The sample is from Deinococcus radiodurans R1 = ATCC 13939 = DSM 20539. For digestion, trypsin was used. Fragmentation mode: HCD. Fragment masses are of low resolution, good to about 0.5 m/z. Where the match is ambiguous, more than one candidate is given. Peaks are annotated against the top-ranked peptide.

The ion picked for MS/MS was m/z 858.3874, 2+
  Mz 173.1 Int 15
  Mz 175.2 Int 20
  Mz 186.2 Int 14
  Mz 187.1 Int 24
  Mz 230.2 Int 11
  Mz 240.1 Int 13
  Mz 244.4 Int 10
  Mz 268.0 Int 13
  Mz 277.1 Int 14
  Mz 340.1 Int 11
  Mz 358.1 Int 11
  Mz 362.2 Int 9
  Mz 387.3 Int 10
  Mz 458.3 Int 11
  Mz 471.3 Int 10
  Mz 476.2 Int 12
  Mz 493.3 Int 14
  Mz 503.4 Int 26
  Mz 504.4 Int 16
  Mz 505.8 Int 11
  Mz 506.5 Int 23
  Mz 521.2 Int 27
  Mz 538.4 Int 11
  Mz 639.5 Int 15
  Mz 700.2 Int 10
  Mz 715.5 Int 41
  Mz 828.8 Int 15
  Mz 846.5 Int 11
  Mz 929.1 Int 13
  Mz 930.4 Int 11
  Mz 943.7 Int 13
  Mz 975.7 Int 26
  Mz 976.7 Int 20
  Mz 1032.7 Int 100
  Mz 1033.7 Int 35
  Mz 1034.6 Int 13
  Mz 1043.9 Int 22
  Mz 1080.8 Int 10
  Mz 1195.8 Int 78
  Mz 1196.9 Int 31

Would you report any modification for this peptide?
No.

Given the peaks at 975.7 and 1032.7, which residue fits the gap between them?
The two peaks differ by 57.0; this matches glycine (G), residue mass 57.0.

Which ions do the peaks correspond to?
y1 175.2, y5 503.4, y7 715.5, y9 975.7, y10 1032.7, y11 1195.8, b2 173.1, b4 358.1, b5 521.2, a5 493.3, y9 isotope 976.7, y10 isotope 1033.7, y11 isotope 1196.9

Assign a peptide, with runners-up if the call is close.
DGANYYGPYPDASAVR (almost certain, 99%)

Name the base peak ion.
m/z 1032.7 is y10: the last 10 residues (GPYPDASAVR), charge 1+.

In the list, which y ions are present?
y1, y5, y7, y9, y10 and y11.